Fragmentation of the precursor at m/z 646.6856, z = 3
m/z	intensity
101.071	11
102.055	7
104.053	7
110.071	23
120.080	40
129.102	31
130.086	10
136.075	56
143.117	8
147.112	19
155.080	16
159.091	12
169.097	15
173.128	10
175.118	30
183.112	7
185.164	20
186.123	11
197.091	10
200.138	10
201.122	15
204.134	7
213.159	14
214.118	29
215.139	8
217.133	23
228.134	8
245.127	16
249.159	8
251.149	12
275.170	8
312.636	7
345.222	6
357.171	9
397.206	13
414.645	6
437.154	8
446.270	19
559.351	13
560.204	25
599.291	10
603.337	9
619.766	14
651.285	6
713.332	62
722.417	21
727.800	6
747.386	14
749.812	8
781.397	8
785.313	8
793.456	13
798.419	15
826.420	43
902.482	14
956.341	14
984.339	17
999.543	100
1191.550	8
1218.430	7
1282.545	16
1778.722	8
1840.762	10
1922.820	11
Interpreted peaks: 147.112 is y1, 204.134 is y2, 275.170 is y3, 603.337 is y6, 902.482 is y9, 999.543 is y10, 251.149 is b2, 599.291 is b5, 713.332 is b6, 357.171 is b6(2+), 826.420 is b7, 129.102 is y1-H2O, 130.086 is y1-NH3, 186.123 is y2-H2O, 798.419 is a7, 397.206 is int PGLE, 101.071 is imm Q, 102.055 is imm E, 110.071 is imm H, 136.075 is imm Y
First choice: LHGYQNIIPGLESQLAGK
Reliability: very high
Molecular formula: C87H140N24O26
Calculated monoisotopic mass: 1937.0371 Da
Observed mass: 1937.035 Da
Termini: one end was not made by the enzyme
Stretches of unproven order: L1-H2, G3-Q5, G10-E12, S13-L15

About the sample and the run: The enzyme used for digestion was trypsin. MS/MS acquired on Q Exactive. Fragment peaks have been charge-reduced to 1+ wherever their charge could be determined.